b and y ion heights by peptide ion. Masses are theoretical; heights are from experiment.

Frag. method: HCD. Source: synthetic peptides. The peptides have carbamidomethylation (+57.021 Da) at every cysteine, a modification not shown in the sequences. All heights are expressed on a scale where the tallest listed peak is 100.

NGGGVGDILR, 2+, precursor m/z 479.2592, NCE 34
	172.072   26 = b2
	175.119   48 = y1
	229.093   8 = b3
	286.115   15 = b4
	288.203   12 = y2
	401.287   32 = y3
	516.314   9 = y4
	573.336   100 = y5
	672.404   13 = y6
	729.425   26 = y7
	786.447   50 = y8
	843.468   17 = y9

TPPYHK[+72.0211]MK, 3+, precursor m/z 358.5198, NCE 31
	147.113   19 = y1
	199.108   13 = b2
	278.153   11 = y2
	296.160   1 = b3
	298.645   1 = b5²⁺
	308.168   12 = y4²⁺
	389.699   8 = y5²⁺
	398.703   1 = b6²⁺
	438.226   100 = y6²⁺
	478.269   24 = y3
	486.752   67 = y7²⁺
	615.328   36 = y4
	778.392   23 = y5
	875.444   13 = y6

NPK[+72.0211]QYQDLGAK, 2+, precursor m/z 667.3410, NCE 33
	147.113   44 = y1
	212.103   9 = b2
	218.150   30 = y2
	275.171   54 = y3
	388.255   69 = y4
	412.219   45 = b3
	503.282   33 = y5
	540.278   10 = b4
	561.793   9 = y9²⁺
	594.288   4 = b10²⁺
	610.320   100 = y10²⁺
	631.341   38 = y6
	794.404   90 = y7
	831.400   3 = b6
	922.463   93 = y8
	946.427   7 = b7
	1122.579   44 = y9
	1219.632   4 = y10

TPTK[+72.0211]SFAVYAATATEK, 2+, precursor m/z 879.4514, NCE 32
	147.113   100 = y1
	276.155   14 = y2
	300.155   37 = b3
	377.203   61 = y3
	448.240   38 = y4
	500.271   45 = b4
	534.274   15 = b9²⁺
	549.288   55 = y5
	569.793   33 = b10²⁺
	587.304   22 = b5
	620.325   38 = y6
	691.354   32 = b13²⁺
	691.362   32 = y7
	805.409   18 = b7
	828.928   37 = y15²⁺
	904.477   31 = b8
	953.494   25 = y9
	1024.531   47 = y10
	1067.541   5 = b9
	1138.578   12 = b10
	1209.615   8 = b11
	1258.631   61 = y12
	1559.795   10 = y14

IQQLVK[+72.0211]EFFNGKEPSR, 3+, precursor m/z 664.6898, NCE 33
	175.119   56 = y1
	242.150   100 = b2
	359.204   83 = y3
	370.208   48 = b3
	394.206   13 = y7²⁺
	488.246   44 = y4
	541.275   19 = y9²⁺
	605.796   13 = y10²⁺
	673.363   37 = y6
	705.854   92 = y11²⁺
	755.388   43 = y12²⁺
	787.406   55 = y7
	811.930   33 = y13²⁺
	875.960   31 = y14²⁺
	934.474   58 = y8
	1081.542   80 = y9
	1210.585   83 = y10
	1410.701   45 = y11
	1509.770   27 = y12

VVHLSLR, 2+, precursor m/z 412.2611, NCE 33
	175.119   39 = y1
	199.144   4 = b2
	288.203   4 = y2
	313.193   100 = y5²⁺
	336.203   15 = b3
	362.727   9 = y6²⁺
	375.235   46 = y3
	488.319   95 = y4
	625.378   67 = y5
	724.446   8 = y6

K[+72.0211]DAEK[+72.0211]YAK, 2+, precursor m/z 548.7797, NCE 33
	147.113   29 = y1
	218.150   35 = y2
	381.213   40 = y3
	387.187   14 = b3
	516.230   7 = b4
	581.329   64 = y4
	710.372   100 = y5
	781.409   3 = y6

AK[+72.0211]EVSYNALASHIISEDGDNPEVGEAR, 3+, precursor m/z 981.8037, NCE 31
	175.119   26 = y1
	188.103   1 = y3²⁺
	246.156   11 = y2
	272.160   100 = b2
	379.196   4 = y7²⁺
	401.203   63 = b3
	432.220   12 = y4
	500.271   5 = b4
	587.304   4 = b5
	660.331   2 = y6
	744.334   20 = y14²⁺
	757.384   9 = y7
	864.410   5 = b7
	869.406   11 = y16²⁺
	871.427   17 = y8
	1040.501   1 = y20²⁺
	1043.475   14 = y10
	1158.502   9 = y11
	1222.570   8 = y23²⁺
	1272.104   12 = y24²⁺
	1336.625   16 = y25²⁺
	1374.577   14 = y13
	1487.661   23 = y14
	1600.745   4 = y15
	1737.804   2 = y16
	1824.836   12 = y17
	1895.873   4 = y18

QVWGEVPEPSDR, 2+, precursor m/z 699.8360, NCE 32
	175.119   19 = y1
	228.134   12 = b2
	290.146   1 = y2
	350.667   2 = y6²⁺
	377.178   1 = y3
	414.214   4 = b3
	471.235   1 = b4
	474.231   13 = y4
	493.233   1 = y9²⁺
	586.273   2 = y10²⁺
	600.278   3 = b5
	603.273   2 = y5
	635.807   1 = y11²⁺
	700.326   100 = y6
	799.394   11 = y7
	928.437   3 = y8
	985.458   14 = y9
	1171.538   25 = y10
	1270.606   1 = y11

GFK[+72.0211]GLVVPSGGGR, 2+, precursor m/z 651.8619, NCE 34
	175.119   8 = y1
	205.097   6 = b2
	315.172   2 = y7²⁺
	346.183   2 = y4
	405.213   25 = b3
	433.215   8 = y5
	462.235   9 = b4
	479.274   1 = b9²⁺
	530.268   96 = y6
	575.319   7 = b5
	629.337   54 = y7
	674.387   5 = b6
	728.405   58 = y8
	773.456   2 = b7
	841.489   17 = y9
	898.510   100 = y10
	957.540   4 = b9
	1098.627   8 = y11